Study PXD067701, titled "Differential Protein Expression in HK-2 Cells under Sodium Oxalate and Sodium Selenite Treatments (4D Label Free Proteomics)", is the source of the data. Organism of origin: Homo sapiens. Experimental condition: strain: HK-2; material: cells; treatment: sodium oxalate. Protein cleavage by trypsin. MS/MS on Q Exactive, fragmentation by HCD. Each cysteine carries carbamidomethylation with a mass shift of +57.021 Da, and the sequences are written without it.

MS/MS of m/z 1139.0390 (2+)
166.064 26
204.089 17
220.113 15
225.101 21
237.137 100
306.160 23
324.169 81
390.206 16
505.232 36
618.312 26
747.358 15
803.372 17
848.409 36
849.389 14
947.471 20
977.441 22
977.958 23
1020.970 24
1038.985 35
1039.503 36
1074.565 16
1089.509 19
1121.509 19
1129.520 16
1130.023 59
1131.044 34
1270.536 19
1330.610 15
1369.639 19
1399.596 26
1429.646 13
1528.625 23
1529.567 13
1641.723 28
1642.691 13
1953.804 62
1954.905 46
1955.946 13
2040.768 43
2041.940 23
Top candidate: VHSPSGALEECYVTEIDQDK
Estimated confidence: 99%
Molecular formula: C96H149N25O37S
Monoisotopic mass: 2276.0267 Da
Intensity explained: 52%
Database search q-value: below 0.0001
Fragment annotation:
b2	237.137
b3	324.169
prec-H2O^2+	1130.023
y7	848.409
y4	505.232
y13	1641.723
y11	1399.596
y5	618.312
y18^2+	1020.970
y12	1528.625
b3-H2O	306.160
y17^2+	977.441
internal HS	225.101
y8	947.471
y19^2+	1089.509
y3	390.206
y6	747.358
b13	1429.646